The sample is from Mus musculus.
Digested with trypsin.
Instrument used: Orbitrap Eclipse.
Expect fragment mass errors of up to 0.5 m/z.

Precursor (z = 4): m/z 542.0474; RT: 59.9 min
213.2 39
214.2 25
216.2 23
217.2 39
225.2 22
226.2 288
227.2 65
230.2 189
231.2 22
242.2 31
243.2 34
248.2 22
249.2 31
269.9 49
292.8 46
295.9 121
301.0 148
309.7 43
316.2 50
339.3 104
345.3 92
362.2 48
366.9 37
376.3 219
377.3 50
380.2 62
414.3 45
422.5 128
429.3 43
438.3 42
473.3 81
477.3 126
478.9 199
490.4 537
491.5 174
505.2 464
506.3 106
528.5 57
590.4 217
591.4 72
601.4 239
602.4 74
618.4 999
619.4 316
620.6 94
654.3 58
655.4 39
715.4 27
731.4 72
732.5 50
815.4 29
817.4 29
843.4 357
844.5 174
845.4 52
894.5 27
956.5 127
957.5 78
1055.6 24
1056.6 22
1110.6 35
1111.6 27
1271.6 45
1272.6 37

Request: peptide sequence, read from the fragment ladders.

The precursor has m/z 542.0474 and charge 4+, which gives a neutral mass of 2164.160 Da.

y ions: C-terminus first, starting mass water plus a proton (19.018):
y1 376.3: +357.3 = K(+229.16)
y2 490.4: +114.1 = N
y3 618.4: +128.0 = Q
y4 731.4: +113.0 = L/I
y5 894.5: +163.1 = Y
y7 1110.6: +216.1 = a gap (could be D + T, or E + S, in either order)
The last y ion falls 1054.6 short of MH+, which corresponds to a gap, left open

For the b series, read from the N-terminus and start from a proton (1.007):
b1 345.3: +344.3 = D with the terminal +229.16
b2 505.2: +159.9 = C(+57.02)
b4 715.4: +210.2 = a gap (could be L/I + P, in either order)
b5 843.4: +128.0 = Q
b6 956.5: +113.1 = L/I
b7 1055.6: +99.1 = V
b9 1271.6: +216.0 = a gap (could be D + T, or E + S, in either order)

What the steps support is (tmt)-DC(cam)<210.2>QLV<216.0>YLQNK(tmt); they leave the rest open. I and L are not distinguished.

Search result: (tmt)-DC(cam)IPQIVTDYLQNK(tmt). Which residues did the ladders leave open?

- IP: calculated 210.137, observed 210.2
- TD: calculated 216.075, observed 216.0
The peptide's calculated mass is 2164.160 Da.

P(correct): 99%
Labelled peaks:
376.3	y1
490.4	y2
618.4	y3
731.4	y4
894.5	y5
1110.6	y7
345.3	b1
505.2	b2
715.4	b4
843.4	b5
422.5	b5^2
956.5	b6
478.9	b6^2
1055.6	b7
528.5	b7^2
1271.6	b9
473.3	y2-NH3
601.4	y3-NH3
477.3	a2
590.4	a3
377.3	y1 iso1
491.5	y2 iso1
506.3	b2 iso1
602.4	y3-NH3 iso1
619.4	y3 iso1
844.5	b5 iso1
957.5	b6 iso1
1111.6	y7 iso1
1272.6	b9 iso1